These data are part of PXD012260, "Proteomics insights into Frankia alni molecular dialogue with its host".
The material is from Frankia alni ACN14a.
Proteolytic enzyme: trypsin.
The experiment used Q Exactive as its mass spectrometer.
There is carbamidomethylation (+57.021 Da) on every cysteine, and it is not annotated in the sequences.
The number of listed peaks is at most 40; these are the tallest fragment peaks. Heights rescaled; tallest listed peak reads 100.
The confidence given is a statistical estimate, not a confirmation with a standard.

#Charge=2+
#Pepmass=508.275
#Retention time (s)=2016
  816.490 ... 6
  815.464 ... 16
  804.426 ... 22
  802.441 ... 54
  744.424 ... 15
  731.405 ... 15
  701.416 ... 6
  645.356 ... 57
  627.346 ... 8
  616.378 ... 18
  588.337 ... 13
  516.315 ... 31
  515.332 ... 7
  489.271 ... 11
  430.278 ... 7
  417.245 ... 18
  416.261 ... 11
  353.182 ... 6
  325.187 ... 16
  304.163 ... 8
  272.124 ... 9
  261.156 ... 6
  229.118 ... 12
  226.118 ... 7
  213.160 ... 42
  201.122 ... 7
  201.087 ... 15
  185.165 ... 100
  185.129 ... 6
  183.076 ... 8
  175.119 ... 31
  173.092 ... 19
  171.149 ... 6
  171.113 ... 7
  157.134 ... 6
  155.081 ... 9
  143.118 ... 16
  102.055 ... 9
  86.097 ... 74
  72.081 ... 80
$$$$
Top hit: EAAVEVLER (confidence 99%)
Molecular formula: C43H74N12O16
Calculated monoisotopic mass: 1014.5346 Da
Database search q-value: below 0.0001
From protein: ATP/GTP-binding protein (FRAAL2322, Q0RNB8)
Protein's organism: Frankia alni
Order taken from the database: E1-A2
Annotated peaks: 72.081 (Imm-V); 86.097 (Imm-L/I); 102.055 (a1); 143.118 (internal AV-CO); 171.113 (internal AV); 173.092 (a2); 175.119 (y1); 183.076 (b2-H2O); 201.087 (b2); 201.122 (internal VE-CO); 229.118 (internal VE); 272.124 (b3); 304.163 (y2); 353.182 (b4-H2O); 417.245 (y3); 516.315 (y4); 627.346 (y5-H2O); 645.356 (y5); 744.424 (y6); 815.464 (y7)
Further peaks fit a co-eluting peptide: VLADTVAAVR, charge 2, m/z 507.80; its peaks: 213.160 (b2); 416.261 (y4); 515.332 (y5); 616.378 (y6); 731.405 (y7); 802.441 (y8)